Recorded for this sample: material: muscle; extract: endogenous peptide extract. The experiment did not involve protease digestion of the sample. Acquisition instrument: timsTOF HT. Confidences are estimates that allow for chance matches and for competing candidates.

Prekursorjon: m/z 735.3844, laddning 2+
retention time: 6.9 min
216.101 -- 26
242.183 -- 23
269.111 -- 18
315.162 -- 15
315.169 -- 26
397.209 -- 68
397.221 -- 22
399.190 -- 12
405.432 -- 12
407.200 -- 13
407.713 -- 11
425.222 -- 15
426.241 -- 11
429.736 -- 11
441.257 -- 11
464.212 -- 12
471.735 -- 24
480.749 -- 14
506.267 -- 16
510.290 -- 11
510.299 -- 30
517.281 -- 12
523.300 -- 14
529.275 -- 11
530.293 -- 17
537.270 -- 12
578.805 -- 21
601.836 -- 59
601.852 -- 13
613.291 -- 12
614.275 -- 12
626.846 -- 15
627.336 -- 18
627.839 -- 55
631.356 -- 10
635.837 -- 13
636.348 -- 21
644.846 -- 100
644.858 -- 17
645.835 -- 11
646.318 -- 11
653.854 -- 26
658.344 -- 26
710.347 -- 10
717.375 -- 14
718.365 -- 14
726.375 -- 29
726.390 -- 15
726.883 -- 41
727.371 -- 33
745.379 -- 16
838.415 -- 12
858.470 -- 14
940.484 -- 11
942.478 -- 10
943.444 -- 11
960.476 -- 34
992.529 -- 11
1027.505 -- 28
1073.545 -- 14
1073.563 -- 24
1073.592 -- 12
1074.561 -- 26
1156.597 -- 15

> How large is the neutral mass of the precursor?
1468.754 Da, where the mass equals 2 times (m/z − 1.00728).

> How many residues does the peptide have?
Length: 13 residues.

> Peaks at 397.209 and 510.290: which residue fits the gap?
The observed gap, 113.081, agrees with the residue mass of leucine or isoleucine (L/I), 113.084.

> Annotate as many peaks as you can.
b(2) = 216.101, y(2) = 269.111, b(3) = 315.169, y(3) = 397.209, b(8)-H2O^2 = 407.713, b(4)-NH3 = 426.241, b(9)-H2O^2 = 471.735, b(9)^2 = 480.749, y(4) = 510.290, b(5) = 530.293, y(11)^2 = 627.839, b(12)-H2O^2 = 635.837, b(12)^2 = 644.846, b(6) = 658.344, precursor-H2O^2 = 726.375, precursor-NH3^2 = 726.883, b(7)-H2O = 727.371, b(7) = 745.379, y(8) = 940.484, b(9)-H2O = 942.478, b(9)-NH3 = 943.444, b(9) = 960.476, y(9) = 1027.505, b(10) = 1073.563, b(10) 13C = 1074.561

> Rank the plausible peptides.
- SQVKSQSSQLKSY, secure, 99%

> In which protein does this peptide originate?
Svs2 protein (Semg1, Q3B802), residues 255 to 267.

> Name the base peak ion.
m/z 644.846 = b(12)^2; the first 12 residues (SQVKSQSSQLKS), charge 2+.

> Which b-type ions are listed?
b2, b3, b5, b6, b7, b9, b10 and b12.

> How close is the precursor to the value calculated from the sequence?
Calculation gives m/z 735.3834, hence an error of +1.4 ppm.